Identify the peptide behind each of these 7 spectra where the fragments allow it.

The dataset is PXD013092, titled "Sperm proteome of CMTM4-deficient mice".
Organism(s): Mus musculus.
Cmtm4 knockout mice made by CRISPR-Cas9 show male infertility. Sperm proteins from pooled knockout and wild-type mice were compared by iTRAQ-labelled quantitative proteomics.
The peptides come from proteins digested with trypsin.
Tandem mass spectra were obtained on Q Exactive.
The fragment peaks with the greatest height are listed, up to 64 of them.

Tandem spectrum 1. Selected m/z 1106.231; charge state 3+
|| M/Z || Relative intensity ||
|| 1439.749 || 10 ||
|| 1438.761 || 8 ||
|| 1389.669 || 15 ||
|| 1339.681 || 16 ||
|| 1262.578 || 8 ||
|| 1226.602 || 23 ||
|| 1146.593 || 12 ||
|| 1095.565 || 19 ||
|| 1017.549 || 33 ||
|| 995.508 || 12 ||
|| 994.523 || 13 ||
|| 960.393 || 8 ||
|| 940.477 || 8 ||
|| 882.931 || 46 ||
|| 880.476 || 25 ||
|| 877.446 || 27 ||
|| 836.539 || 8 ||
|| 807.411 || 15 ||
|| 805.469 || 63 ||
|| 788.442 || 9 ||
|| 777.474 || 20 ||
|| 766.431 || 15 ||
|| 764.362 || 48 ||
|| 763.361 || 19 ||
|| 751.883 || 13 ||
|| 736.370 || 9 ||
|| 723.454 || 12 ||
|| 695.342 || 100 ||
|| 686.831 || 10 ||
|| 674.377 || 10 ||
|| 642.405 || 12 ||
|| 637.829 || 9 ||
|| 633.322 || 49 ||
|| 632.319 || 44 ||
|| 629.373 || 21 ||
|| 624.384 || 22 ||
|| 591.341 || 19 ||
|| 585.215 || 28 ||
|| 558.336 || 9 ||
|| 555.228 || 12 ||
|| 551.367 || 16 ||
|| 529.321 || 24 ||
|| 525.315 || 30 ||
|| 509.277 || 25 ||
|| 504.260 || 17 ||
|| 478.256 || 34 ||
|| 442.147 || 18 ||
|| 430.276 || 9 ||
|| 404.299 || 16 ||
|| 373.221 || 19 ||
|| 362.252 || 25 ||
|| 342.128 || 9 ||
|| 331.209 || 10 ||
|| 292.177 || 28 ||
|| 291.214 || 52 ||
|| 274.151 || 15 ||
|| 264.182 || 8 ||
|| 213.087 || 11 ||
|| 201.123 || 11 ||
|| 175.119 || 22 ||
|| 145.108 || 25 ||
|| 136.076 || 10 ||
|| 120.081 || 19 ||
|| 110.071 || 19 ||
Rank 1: (+144.10)-LRDLYPDEQDLFDIVLMTNNHAQVGVR selected as M+1 0.98
Modifications: an iTRAQ 4-plex tag on the N-terminus
Organism: Mus musculus
Measured neutral mass: 3315.671 Da (M+1 peak)
Matched peaks:
ion	m/z
imm. H	110.071
imm. F	120.081
imm. Y	136.076
cleaved tag	145.108
y1+	175.119
int PD	213.087
y3+	331.209
int PDE	342.128
y4+	430.276
b7++	509.277
b3+	529.321
y5+	558.336
int PDEQD	585.215
y6+	629.373
b9++	637.829
b4+	642.405
b10-NH3++	686.831
b10++	695.342
b11++	751.883
y7+	766.431
a5+	777.474
b5-NH3+	788.442
b5+	805.469
y8+	880.476
b13++	882.931
y9+	994.523
b7+	1017.549
y10+	1095.565
b8+	1146.593
y11+	1226.602
y12+	1339.681
b10+	1389.669
y13+	1438.761

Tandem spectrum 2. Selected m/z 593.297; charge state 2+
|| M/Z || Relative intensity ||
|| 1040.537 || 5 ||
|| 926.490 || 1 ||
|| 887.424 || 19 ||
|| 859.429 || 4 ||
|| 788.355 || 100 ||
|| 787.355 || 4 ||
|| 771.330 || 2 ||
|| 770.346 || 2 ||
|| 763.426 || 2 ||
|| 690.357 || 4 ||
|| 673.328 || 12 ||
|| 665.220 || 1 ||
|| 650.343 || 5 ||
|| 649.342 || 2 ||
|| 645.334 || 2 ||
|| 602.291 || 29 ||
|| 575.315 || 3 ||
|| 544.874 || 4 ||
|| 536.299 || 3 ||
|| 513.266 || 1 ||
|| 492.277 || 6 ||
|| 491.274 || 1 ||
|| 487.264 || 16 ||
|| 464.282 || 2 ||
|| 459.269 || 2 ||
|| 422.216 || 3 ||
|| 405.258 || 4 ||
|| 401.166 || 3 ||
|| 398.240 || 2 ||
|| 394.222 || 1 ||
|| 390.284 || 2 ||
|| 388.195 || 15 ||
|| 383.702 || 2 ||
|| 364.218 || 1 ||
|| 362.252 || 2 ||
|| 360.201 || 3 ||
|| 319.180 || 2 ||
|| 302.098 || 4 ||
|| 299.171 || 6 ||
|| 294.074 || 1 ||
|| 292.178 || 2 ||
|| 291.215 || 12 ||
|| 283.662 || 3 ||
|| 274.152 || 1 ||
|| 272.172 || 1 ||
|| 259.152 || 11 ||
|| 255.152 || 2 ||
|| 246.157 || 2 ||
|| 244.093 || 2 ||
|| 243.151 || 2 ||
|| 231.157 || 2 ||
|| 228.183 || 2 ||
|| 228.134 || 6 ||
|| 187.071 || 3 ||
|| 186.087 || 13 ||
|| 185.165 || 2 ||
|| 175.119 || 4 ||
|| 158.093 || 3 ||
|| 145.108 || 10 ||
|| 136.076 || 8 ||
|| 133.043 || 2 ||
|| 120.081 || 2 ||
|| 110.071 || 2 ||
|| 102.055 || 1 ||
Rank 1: VQAVDSGGPAER 0.70
Measured neutral mass: 1184.579 Da
Matched peaks:
ion	m/z
imm. E	102.055
y1-NH3+	158.093
y1+	175.119
b2+	228.134
b3+	299.171
b4+	398.240
b5+	513.266
y7+	673.328
y8-H2O+	770.346
y8-NH3+	771.330
y8+	788.355
y9+	887.424

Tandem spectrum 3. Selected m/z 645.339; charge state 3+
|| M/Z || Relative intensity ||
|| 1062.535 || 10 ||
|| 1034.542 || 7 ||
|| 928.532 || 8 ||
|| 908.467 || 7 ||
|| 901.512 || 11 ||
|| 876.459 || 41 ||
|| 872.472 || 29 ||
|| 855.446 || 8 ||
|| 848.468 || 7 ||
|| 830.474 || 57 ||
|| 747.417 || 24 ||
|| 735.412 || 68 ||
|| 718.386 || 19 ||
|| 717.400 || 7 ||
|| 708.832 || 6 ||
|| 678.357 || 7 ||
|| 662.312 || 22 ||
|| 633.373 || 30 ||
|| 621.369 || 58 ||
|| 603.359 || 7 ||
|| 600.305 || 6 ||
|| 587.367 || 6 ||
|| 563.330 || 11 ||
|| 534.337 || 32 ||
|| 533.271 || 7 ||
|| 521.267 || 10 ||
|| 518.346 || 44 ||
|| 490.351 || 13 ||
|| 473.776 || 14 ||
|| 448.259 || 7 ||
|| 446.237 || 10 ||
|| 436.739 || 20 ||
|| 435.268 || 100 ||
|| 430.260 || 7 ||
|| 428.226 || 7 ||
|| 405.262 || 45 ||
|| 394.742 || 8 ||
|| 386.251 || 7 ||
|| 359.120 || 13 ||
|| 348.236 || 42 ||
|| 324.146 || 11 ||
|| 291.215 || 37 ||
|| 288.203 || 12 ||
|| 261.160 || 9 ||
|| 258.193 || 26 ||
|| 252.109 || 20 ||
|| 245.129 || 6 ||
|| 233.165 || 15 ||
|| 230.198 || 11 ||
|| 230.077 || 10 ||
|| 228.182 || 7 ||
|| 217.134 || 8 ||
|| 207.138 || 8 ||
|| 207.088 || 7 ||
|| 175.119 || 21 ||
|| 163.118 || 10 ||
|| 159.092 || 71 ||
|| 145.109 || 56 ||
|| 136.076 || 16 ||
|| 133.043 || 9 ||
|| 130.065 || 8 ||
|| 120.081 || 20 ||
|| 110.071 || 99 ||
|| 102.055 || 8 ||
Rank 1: (+144.10)-IFIN(+0.98)NEWHNSVSGK(+144.10) 0.95
Modifications: an iTRAQ 4-plex tag on the N-terminus, deamidation on N4 and an iTRAQ 4-plex tag on K14
Organism: Mus musculus
Measured neutral mass: 1932.995 Da
Matched peaks:
ion	m/z
imm. E	102.055
imm. H	110.071
imm. F	120.081
cleaved tag	145.109
imm. W	159.092
int N(+0.98)N	230.077
a1+	230.198
int FI-CO	233.165
int HN	252.109
b1+	258.193
int FI	261.160
y1+	291.215
int WH	324.146
y2+	348.236
int N(+0.98)NE	359.120
b2+	405.262
y7-NH3++	428.226
y3+	435.268
y7++	436.739
a3+	490.351
b3+	518.346
y8-NH3++	521.267
y4+	534.337
b8++	600.305
y5-H2O+	603.359
y5+	621.369
b4+	633.373
y11++	708.832
y6-H2O+	717.400
y6-NH3+	718.386
y6+	735.412
b5+	747.417
a6+	848.468
y7-NH3+	855.446
y7+	872.472
b6+	876.459
a7+	1034.542
b7+	1062.535

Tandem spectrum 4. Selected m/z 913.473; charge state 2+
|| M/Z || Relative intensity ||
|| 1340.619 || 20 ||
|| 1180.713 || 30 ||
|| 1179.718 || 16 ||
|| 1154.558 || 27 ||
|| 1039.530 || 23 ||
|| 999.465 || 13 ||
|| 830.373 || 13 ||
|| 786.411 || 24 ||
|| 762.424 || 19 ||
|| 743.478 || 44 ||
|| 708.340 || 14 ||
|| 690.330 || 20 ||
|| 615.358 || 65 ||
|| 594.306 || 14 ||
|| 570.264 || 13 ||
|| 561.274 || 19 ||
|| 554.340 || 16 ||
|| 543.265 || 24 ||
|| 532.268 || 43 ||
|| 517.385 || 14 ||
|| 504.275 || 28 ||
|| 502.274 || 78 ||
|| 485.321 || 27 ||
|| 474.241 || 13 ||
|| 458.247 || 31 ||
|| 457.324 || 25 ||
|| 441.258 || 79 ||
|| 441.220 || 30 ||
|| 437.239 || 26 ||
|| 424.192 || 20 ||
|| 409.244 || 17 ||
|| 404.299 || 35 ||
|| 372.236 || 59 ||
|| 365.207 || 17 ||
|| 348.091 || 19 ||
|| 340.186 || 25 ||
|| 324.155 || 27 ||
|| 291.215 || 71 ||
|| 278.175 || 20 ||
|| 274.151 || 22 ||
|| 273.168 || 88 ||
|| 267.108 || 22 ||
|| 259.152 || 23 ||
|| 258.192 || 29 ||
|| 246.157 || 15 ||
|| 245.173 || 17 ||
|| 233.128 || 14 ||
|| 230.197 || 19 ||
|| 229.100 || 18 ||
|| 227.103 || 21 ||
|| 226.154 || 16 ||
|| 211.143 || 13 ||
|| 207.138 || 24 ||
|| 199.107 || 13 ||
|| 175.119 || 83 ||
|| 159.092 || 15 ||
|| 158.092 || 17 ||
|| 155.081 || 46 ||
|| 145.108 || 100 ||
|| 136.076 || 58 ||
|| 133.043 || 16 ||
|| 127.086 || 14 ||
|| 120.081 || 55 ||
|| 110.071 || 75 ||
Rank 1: (+144.10)-INLADDVLAWEHER selected as M+1 0.99
Modifications: an iTRAQ 4-plex tag on the N-terminus
Organism: Mus musculus
Measured neutral mass: 1824.931 Da (M+1 peak)
Matched peaks:
ion	m/z
imm. H	110.071
cleaved tag	145.108
y1-NH3+	158.092
imm. W	159.092
y1+	175.119
a1+	230.197
b1+	258.192
b2+	372.236
y3-NH3+	424.192
y3+	441.220
a3+	457.324
b3+	485.321
y4+	570.264
b6+	786.411
y8+	1039.530
y9+	1154.558
y11+	1340.619

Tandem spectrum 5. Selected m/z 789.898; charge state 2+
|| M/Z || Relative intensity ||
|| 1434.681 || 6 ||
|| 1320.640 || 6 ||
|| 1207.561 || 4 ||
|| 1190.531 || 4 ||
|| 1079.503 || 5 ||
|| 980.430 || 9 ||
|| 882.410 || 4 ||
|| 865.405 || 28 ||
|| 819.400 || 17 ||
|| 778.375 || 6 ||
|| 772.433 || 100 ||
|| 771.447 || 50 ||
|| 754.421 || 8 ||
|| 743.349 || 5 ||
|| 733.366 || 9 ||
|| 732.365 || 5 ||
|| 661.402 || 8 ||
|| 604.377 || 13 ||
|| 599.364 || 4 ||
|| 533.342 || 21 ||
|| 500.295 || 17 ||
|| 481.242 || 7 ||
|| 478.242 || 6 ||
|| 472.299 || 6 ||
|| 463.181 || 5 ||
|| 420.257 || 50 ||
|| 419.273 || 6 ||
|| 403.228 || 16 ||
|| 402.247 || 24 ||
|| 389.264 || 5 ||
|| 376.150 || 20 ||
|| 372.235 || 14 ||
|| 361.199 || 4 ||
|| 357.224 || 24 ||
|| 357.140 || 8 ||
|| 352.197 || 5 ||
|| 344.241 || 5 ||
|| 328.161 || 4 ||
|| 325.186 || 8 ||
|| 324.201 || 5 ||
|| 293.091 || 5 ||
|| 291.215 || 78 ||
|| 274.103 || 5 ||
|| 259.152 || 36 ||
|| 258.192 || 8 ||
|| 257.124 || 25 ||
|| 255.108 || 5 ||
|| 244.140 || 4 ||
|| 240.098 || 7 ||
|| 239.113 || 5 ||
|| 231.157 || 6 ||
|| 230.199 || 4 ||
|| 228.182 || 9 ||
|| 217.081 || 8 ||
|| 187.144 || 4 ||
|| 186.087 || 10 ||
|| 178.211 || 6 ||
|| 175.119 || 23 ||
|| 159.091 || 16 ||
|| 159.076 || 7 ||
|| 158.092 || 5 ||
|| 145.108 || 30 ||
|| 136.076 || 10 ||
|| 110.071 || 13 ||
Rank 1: (+144.10)-NIQVDSPYDIS(+27.99)R 0.85
Modifications: an iTRAQ 4-plex tag on the N-terminus and formylation on S11
Organism: Mus musculus
Measured neutral mass: 1577.781 Da
Matched peaks:
ion	m/z
imm. Y	136.076
cleaved tag	145.108
y1-NH3+	158.092
y1+	175.119
a1+	231.157
b1+	259.152
a2+	344.241
b2+	372.235
int PYD	376.150
y3+	403.228
int DSPY	463.181
a3+	472.299
b3+	500.295
b4+	599.364
y6+	778.375
y7+	865.405
y8+	980.430
y9+	1079.503
y10-NH3+	1190.531
y10+	1207.561
y11+	1320.640

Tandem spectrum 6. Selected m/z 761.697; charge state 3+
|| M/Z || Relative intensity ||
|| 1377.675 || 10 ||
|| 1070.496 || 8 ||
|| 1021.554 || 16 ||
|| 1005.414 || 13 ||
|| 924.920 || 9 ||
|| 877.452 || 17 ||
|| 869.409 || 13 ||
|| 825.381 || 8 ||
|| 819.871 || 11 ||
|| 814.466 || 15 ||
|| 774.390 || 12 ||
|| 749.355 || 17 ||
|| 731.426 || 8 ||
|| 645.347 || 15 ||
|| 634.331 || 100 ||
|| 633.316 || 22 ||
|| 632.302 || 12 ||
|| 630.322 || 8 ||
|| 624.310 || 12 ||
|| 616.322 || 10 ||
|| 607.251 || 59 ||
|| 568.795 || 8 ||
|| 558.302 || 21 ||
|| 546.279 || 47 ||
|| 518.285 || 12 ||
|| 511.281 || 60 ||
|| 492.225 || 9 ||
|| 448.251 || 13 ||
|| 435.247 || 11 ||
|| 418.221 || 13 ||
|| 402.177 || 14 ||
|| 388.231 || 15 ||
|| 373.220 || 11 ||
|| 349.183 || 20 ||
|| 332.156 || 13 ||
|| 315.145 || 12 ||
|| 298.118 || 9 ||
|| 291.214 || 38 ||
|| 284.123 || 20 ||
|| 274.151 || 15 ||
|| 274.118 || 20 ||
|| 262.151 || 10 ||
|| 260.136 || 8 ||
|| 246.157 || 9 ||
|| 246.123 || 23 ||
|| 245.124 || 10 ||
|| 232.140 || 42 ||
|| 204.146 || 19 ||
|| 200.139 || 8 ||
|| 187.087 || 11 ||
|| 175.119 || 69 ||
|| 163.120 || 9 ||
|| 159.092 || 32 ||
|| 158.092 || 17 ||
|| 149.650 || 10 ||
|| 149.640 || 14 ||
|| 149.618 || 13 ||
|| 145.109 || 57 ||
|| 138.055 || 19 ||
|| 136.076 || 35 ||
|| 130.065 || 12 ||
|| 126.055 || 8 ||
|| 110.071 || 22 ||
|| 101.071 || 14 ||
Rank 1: (+144.10)-SWQVEEDEDK(+144.10)DWVSSR 0.99
Modifications: an iTRAQ 4-plex tag on the N-terminus and an iTRAQ 4-plex tag on K10
Measured neutral mass: 2282.069 Da
Matched peaks:
ion	m/z
imm. Q	101.071
cleaved tag	145.109
y1-NH3+	158.092
imm. W	159.092
y1+	175.119
a1+	204.146
b1+	232.140
y2-NH3+	245.124
y2+	262.151
int WQ	315.145
y3-NH3+	332.156
y3+	349.183
int DK(+144.10)	388.231
b2+	418.221
y4+	448.251
y7++	511.281
a3+	518.285
b3+	546.279
y8++	568.795
y5-H2O+	616.322
y9-H2O++	624.310
int DEDK(+144.10)	632.302
y9++	633.316
y5+	634.331
b4+	645.347
y6+	749.355
b5+	774.390
y12++	819.871
b11++	825.381
y13++	869.409
y14-NH3++	924.920
y7+	1021.554

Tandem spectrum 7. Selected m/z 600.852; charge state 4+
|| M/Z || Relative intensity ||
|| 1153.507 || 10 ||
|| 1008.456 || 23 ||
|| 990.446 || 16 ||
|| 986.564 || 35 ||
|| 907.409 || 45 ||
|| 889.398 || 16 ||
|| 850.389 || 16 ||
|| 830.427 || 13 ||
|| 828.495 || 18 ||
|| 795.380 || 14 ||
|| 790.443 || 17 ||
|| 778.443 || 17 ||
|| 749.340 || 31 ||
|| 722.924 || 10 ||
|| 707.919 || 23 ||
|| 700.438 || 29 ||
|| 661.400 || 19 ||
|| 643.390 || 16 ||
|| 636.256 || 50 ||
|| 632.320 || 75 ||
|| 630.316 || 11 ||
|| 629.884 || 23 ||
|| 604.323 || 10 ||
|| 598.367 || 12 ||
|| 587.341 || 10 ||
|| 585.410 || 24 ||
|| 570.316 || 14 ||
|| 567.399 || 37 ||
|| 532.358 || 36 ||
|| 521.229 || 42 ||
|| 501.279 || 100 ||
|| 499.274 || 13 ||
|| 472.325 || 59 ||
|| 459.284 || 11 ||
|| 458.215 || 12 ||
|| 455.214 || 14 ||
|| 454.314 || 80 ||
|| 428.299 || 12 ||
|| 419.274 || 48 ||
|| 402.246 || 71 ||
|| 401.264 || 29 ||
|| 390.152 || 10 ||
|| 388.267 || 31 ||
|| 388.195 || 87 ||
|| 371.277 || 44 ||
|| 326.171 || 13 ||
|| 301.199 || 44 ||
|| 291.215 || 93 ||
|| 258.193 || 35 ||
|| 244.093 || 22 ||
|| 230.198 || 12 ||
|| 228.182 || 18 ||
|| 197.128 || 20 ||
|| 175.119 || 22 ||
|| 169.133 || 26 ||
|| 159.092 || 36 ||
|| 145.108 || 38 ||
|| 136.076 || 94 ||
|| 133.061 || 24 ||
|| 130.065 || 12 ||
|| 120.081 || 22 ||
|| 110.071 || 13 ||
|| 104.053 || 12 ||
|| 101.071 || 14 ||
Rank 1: (+144.10)-LITIN(+0.98)QQWK(+144.10)PVEELQK(+144.10) 0.99
Modifications: an iTRAQ 4-plex tag on the N-terminus, deamidation on N5, an iTRAQ 4-plex tag on K9 and an iTRAQ 4-plex tag on K16
Organism: Mus musculus
Measured neutral mass: 2399.379 Da
Matched peaks:
ion	m/z
imm. Q	101.071
cleaved tag	145.108
imm. W	159.092
int PV-CO	169.133
int PV	197.128
a1+	230.198
int N(+0.98)Q	244.093
b1+	258.193
y1+	291.215
int PVE	326.171
b2+	371.277
y2-H2O+	401.264
y2-NH3+	402.246
y2+	419.274
b3-H2O+	454.314
int PVEE	455.214
int WK(+144.10)	459.284
b3+	472.325
y3+	532.358
b4-H2O+	567.399
b4+	585.410
int QWK(+144.10)	587.341
int K(+144.10)PVE	598.367
y8++	629.884
y4-H2O+	643.390
y4+	661.400
b5+	700.438
b9++	707.919
y9++	722.924
y10-NH3++	778.443
y5+	790.443
b6+	828.495
y7+	986.564